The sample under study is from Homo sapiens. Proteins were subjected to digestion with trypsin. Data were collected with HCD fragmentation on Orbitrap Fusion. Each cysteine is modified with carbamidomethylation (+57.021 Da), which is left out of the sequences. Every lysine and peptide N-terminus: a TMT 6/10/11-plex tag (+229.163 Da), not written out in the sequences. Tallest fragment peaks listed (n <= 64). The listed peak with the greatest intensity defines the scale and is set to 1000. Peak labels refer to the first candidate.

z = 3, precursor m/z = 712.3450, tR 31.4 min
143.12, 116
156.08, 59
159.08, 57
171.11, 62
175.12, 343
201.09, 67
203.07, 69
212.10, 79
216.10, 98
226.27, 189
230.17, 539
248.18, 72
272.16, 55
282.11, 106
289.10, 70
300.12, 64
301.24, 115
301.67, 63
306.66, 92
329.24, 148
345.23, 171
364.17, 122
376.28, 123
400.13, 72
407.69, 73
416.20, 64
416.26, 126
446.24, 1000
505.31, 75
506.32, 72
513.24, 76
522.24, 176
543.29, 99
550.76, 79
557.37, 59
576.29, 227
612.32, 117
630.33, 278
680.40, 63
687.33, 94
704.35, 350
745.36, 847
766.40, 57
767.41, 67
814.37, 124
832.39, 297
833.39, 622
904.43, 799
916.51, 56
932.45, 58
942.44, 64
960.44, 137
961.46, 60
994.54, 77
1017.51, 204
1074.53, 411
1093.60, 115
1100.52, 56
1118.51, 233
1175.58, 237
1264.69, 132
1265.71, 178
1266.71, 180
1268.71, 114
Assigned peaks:
m/z 175.12: y1
m/z 345.23: y3
m/z 416.26: y4
m/z 576.29: y5
m/z 704.35: y6
m/z 833.39: y7
m/z 904.43: y8
m/z 1017.51: y9
m/z 1074.53: y10
m/z 1175.58: y11
m/z 446.24: b2
m/z 543.29: b3
m/z 630.33: b4
m/z 745.36: b5
m/z 832.39: b6
m/z 960.44: b7
m/z 1118.51: b9
m/z 687.33: y6-NH3
m/z 612.32: b4-H2O
m/z 814.37: b6-H2O
m/z 942.44: b7-H2O
m/z 932.45: a7
m/z 143.12: internal GL-CO
m/z 159.08: internal TG
m/z 171.11: internal GL
m/z 201.09: internal AE
m/z 203.07: internal SD
m/z 216.10: internal SQ
m/z 272.16: internal TGL
m/z 282.11: internal DPS-H2O
m/z 289.10: internal QC
m/z 300.12: internal DPS
m/z 230.17: intact tag
ID: TDPSDSQTGLAEQCAGIR (0.99)
Modified residues: only the fixed ones; Theoretical neutral mass: 2134.0164 Da; Mass error: -1.5 ppm; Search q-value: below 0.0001; Order not fixed by the main ion series: T1-D2, G16-I17